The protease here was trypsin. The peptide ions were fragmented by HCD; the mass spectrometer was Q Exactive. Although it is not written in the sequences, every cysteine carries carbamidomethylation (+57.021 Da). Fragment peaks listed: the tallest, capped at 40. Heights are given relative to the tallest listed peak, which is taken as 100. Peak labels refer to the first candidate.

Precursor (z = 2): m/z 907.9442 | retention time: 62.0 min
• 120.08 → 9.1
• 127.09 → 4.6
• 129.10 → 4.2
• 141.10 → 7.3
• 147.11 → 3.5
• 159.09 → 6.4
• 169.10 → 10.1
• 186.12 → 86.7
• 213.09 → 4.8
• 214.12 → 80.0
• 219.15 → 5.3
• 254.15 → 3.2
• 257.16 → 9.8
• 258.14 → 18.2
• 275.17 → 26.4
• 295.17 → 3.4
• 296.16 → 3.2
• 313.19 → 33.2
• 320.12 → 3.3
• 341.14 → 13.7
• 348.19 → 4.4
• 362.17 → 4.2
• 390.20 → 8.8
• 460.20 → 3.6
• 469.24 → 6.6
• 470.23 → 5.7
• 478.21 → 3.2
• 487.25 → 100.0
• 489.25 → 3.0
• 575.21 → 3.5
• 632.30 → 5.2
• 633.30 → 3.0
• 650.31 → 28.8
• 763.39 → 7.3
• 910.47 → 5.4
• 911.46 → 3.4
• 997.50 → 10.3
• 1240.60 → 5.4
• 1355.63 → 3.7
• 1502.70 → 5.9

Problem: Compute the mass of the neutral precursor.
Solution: M = (m/z − 1.00728) × 2 = 1813.874 Da.

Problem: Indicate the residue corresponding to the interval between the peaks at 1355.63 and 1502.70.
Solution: Gap of 147.07 observed, consistent with residue mass 147.07 for phenylalanine (F).

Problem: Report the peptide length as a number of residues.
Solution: Peptide length = 15 residues.

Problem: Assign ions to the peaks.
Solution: 120.08 [imm F], 129.10 [y(1)-H2O], 147.11 [y(1)], 159.09 [imm W], 186.12 [a(2)], 213.09 [int PD], 214.12 [b(2)], 257.16 [y(2)-H2O], 258.14 [y(2)-NH3], 275.17 [y(2)], 295.17 [b(3)-H2O], 296.16 [b(3)-NH3], 313.19 [b(3)], 320.12 [int FDG], 341.14 [int PDQ], 348.19 [int SFL], 362.17 [int VFD], 390.20 [y(3)], 469.24 [y(4)-H2O], 470.23 [y(4)-NH3], 478.21 [int GWSF], 487.25 [y(4)], 632.30 [b(6)], 650.31 [y(5)], 763.39 [y(6)], 910.47 [y(7)], 997.50 [y(8)], 1240.60 [y(10)], 1355.63 [y(11)], 1502.70 [y(12)]

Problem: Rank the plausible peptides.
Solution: NVVFDGWSFLYPDQK (very high)